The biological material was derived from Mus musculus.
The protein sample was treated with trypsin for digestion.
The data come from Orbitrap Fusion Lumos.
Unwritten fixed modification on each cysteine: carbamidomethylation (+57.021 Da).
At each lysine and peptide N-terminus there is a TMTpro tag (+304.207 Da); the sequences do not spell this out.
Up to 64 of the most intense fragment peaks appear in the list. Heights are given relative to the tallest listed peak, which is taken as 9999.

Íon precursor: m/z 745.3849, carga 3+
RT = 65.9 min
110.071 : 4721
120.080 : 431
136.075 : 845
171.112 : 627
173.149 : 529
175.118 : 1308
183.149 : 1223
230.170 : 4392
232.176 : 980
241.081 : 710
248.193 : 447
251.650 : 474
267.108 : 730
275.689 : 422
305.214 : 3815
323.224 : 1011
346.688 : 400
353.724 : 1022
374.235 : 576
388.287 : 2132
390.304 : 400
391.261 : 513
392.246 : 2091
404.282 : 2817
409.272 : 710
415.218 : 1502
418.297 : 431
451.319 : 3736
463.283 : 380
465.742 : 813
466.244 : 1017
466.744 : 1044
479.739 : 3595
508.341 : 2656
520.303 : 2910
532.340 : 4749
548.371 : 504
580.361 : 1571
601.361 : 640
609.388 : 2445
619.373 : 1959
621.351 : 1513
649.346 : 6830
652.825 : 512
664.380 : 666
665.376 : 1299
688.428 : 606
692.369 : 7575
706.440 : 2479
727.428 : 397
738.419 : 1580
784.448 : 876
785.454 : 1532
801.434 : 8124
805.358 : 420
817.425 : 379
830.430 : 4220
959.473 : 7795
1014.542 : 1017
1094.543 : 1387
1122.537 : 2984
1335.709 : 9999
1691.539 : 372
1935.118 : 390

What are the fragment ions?
- y1 +K, 451.319
- y2 +E, 580.361
- y3 +F, 727.428
- y4 +G, 784.448
- y6 +TE, 1014.542
- b1 +V, 404.282
- b2 +Q, 532.340
- b3 +C, 692.369
- b4++ +H, 415.218
- b5++ +E, 479.739
- a3, 664.380
- immonium H, 110.071
- immonium F, 120.080
- immonium Y, 136.075
- intact tag, 305.214

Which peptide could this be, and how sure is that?
VQCHEYVTEGFEK
Conf.: 0.99

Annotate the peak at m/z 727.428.
m/z: 727.428 | Ion: y3 | Description: the last 3 residues (FEK), charge 1+